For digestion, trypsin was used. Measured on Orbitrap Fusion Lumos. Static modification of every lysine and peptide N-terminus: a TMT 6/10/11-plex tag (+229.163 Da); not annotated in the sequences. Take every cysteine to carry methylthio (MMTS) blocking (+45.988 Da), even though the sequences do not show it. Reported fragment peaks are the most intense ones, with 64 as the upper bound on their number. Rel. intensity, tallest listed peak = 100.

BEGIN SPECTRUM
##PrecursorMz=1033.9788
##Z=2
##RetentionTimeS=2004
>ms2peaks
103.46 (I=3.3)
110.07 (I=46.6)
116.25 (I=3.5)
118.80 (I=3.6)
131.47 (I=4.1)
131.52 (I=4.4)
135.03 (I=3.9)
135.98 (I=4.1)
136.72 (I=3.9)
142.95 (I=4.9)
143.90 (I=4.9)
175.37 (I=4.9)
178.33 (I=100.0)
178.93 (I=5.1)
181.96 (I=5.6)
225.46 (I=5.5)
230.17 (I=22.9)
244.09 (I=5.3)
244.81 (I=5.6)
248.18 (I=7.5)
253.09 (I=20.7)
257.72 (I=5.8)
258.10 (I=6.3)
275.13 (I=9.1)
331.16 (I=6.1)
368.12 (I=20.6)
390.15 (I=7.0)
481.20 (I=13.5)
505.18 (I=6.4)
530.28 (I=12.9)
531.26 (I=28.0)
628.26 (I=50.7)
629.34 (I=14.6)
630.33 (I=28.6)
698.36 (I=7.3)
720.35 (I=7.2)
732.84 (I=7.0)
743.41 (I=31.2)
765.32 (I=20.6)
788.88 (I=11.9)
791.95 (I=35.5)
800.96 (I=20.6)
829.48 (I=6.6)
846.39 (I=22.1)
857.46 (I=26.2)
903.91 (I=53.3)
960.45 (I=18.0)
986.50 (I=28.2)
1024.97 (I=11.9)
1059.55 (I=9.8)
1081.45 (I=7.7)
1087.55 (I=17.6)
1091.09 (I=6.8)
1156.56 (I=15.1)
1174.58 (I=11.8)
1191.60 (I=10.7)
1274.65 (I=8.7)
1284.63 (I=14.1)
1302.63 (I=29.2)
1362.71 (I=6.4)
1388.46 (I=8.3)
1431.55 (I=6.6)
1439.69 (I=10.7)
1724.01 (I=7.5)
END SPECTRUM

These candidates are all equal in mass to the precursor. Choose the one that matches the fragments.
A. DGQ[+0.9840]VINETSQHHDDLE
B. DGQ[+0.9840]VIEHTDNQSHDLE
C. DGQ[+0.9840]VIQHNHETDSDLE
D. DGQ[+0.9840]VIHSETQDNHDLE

Result: A, DGQ[+0.9840]VINETSQHHDDLE.

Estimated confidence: 90%
Ion assignments: 110.07 is H immonium, 230.17 is tag ion, 244.09 is internal NE, 253.09 is internal HD, 275.13 is internal HH, 368.12 is internal HDD, 390.15 is internal HHD, 481.20 is internal HDDL, 505.18 is internal HHDD, 531.26 is b3+, 628.26 is y5+, 630.33 is b4+, 720.35 is b11++, 743.41 is b5+, 765.32 is y6+, 788.88 is b12++, 846.39 is b13++, 857.46 is b6+, 903.91 is b14++, 960.45 is b15++, 986.50 is b7+, 1024.97 is parent-H2O++, 1059.55 is a8+, 1081.45 is y9+, 1087.55 is b8+, 1156.56 is b9-H2O+, 1174.58 is b9+, 1274.65 is a10+, 1284.63 is b10-H2O+, 1302.63 is b10+, 1439.69 is b11+